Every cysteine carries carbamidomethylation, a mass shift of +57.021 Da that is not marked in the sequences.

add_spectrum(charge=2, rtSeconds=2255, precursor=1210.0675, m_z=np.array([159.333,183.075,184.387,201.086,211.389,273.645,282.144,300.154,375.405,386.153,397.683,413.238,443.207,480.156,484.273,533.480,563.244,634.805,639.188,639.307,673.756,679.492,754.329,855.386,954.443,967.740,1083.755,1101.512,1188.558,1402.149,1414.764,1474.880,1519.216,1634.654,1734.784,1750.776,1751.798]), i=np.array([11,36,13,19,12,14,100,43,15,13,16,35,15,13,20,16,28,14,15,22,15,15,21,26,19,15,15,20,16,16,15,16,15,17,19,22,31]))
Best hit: (ac)-ASVIAGQPSSYQSFVTDTNNYK, 90%
Molecular formula: C106H159N27O38 | Precursor error: -5.6 ppm | Intensity explained: 54% | Cleavages seen: 11 of 21 | Measured neutral mass: 2418.120 Da | Order taken from the database: A1-S2, G6-Q7, P8-Q12, T18-K22
Peak labels:
b3-H2O	282.144
b3	300.154
b2-H2O	183.075
b4	413.238
int PSSYQ	563.244
y7	855.386
y5	639.307
y15	1750.776
y6	754.329
b5	484.273
y9	1101.512
b2	201.086
y8	954.443
y10	1188.558

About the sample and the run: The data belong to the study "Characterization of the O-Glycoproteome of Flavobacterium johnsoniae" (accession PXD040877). Material from Flavobacterium johnsoniae UW101 was analysed. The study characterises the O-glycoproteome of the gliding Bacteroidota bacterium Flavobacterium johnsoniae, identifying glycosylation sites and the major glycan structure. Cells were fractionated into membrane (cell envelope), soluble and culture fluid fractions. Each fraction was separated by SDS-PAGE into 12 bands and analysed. Peptides were produced with trypsin as the protease. These spectra were measured on Orbitrap Fusion Lumos.